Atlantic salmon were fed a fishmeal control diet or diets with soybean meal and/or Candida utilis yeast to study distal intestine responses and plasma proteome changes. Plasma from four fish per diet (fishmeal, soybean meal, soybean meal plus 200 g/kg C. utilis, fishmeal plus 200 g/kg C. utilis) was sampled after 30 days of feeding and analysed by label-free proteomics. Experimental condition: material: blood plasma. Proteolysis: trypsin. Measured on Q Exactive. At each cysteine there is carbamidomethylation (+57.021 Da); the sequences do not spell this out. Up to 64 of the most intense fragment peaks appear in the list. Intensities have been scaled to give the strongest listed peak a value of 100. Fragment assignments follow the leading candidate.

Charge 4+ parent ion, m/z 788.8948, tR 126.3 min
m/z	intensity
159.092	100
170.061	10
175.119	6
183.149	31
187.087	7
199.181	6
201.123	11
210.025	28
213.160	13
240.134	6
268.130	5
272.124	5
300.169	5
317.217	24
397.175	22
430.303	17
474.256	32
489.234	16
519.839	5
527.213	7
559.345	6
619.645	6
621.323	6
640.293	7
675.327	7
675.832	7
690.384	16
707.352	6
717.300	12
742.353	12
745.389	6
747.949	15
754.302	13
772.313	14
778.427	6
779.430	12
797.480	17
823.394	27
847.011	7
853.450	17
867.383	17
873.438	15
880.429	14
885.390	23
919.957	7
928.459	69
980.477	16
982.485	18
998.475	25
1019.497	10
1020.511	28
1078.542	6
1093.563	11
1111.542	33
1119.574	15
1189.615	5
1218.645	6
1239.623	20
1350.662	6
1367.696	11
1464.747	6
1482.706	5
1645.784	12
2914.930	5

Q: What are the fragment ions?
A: 159.092 W immonium, 928.459 y15++, 1111.542 b11, 823.394 y13++, 998.475 b10, 317.217 y3, 885.390 b9, 1239.623 y10, 982.485 y8, 867.383 b9-H2O, 853.450 y7, 430.303 y4, 489.234 internal-PLYD, 690.384 y6, 980.477 b10-H2O, 772.313 b8, 754.302 b8-H2O, 1645.784 y13, 1093.563 b11-H2O, 1367.696 y11, 675.832 y11-NH3++, 640.293 internal-PNGEEL, 919.957 y15-NH3++, 559.345 y5, 1350.662 y11-NH3, 745.389 internal-PLYDQK, 300.169 internal-LW, 1482.706 y12

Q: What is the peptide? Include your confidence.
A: TGSPNGEELILWPLYDQKEEYMELGLK
Match confidence: 0.99

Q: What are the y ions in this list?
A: y3, y4, y5, y6, y7, y8, y10, y11, y12, y13 and y15.

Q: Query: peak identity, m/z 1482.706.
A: The peak at m/z 1482.706 belongs to y12, i.e. the last 12 residues (DQKEEYMELGLK), charge 1+.

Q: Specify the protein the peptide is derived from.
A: Carboxylic ester hydrolase (ces3, A0A1S3KM69), residues 509 to 535 (shared; other genes: 1).